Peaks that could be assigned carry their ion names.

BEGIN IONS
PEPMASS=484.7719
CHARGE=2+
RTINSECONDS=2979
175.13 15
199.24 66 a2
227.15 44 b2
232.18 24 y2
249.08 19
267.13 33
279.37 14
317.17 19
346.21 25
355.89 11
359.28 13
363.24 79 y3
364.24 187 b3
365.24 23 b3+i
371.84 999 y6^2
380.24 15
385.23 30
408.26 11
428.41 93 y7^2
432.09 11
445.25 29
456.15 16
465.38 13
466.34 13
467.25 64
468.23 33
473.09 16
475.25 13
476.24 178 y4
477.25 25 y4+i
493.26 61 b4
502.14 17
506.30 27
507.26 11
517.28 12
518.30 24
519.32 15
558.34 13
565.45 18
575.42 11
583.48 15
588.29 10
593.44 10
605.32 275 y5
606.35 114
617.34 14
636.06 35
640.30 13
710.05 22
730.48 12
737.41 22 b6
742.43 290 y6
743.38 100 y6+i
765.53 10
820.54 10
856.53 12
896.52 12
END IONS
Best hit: IIHEIMGR (99%)
Mods: none | Calculated monoisotopic mass: 967.5273 Da | Bonds covered: 6 of 7 | Protein match: Pyrophosphate--fructose 6-phosphate 1-phosphotransferase (pfp, U1FG64) | Taxon: Cutibacterium granulosum | Termini: one end was not made by the enzyme | Order not fixed by the main ion series: G7-R8

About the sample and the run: The analysed material came from Cutibacterium granulosum DSM 20700. Enzyme used for proteolysis: trypsin. Measured on Orbitrap Fusion Lumos (CID). Fragments were measured at unit resolution, so match them within 0.5 m/z.